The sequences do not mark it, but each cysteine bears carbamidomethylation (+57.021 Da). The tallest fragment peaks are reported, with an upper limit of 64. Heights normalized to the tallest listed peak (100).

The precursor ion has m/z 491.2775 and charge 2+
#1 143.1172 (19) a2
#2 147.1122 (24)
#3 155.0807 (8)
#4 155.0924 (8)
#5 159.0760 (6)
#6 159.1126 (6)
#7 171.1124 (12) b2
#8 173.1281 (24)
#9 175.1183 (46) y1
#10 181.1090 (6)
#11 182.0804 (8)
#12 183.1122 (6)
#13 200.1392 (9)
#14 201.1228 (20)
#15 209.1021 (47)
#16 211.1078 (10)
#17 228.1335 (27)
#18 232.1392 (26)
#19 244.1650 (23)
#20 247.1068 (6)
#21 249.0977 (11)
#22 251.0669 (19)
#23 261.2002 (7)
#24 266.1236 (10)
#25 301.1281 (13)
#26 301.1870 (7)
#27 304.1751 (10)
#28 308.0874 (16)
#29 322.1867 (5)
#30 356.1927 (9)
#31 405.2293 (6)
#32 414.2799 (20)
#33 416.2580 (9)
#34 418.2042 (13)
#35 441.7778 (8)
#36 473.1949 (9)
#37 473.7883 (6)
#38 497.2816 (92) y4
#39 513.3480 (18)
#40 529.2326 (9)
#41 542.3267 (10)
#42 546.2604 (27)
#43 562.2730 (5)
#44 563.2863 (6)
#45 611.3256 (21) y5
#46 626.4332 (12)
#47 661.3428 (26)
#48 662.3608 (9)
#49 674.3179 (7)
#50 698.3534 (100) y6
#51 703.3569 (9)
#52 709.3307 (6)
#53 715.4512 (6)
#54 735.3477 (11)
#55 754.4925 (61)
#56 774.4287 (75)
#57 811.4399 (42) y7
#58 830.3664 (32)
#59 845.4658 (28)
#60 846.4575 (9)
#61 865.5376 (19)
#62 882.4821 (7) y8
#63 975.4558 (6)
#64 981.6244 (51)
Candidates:
* VAISNPPQR 0.99
Theoretical neutral mass: 980.5403 Da
Error: +0.1 ppm
Explained intensity: 28%
Cleavages seen: 6 of 8
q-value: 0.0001
From protein: Spliceosome associated factor 3, U4/U6 recycling protein (SART3, Q15020)
Measured neutral mass: 980.540 Da

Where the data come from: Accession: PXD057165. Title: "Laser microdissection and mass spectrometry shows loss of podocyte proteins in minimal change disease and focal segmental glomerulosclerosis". Source species: Homo sapiens. Conditions of this sample: material: kidney glomeruli (laser-microdissected, FFPE biopsy); clinical group: control (time zero kidney transplant). Peptides were produced with trypsin as the protease. Analysis was carried out on Q Exactive.